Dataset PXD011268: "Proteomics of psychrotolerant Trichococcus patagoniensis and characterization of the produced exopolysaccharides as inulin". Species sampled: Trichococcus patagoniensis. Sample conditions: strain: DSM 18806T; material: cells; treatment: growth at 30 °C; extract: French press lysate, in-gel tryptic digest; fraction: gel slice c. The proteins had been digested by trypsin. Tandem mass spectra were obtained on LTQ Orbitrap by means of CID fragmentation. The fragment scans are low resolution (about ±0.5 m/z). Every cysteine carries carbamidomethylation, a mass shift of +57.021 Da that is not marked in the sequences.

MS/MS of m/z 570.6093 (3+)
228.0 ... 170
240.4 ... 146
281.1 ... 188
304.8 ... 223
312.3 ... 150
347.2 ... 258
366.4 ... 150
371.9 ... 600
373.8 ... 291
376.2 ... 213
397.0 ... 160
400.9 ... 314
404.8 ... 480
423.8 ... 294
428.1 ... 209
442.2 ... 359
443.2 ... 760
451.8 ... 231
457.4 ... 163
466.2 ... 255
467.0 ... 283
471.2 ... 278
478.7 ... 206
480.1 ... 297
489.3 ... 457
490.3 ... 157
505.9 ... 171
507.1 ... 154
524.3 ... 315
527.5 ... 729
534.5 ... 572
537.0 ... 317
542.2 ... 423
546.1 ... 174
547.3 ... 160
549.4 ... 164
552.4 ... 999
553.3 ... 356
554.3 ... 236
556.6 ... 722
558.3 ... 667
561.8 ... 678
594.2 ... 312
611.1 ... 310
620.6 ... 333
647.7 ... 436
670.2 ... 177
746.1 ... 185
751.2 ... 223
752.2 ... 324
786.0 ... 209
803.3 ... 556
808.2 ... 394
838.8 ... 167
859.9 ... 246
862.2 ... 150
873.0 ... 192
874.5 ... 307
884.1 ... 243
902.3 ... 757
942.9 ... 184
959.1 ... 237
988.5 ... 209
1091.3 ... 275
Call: ELRDMTGVGMMDAKR
Chance of being right: 99%
Modifications: none; Molecular formula: C68H120N22O23S3; Precursor error: +0.1 ppm; Matched intensity: 24%; Cleavages seen: 6 of 14; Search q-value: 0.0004; Protein's organism: Trichococcus patagoniensis; Precursor neutral mass: 1708.806 Da
Peaks accounted for: 373.8 b_6++, 376.2 y_6++, 404.8 y_7++, 451.8 b_8++, 471.2 y_4-H2O or b_9-H2O++, 480.1 b_9++, 489.3 y_4, 490.3 y_4 iso1, 546.1 b_10++, 611.1 b_11++, 746.1 b_6, 751.2 y_6, 803.3 b_7, 808.2 y_7, 902.3 b_8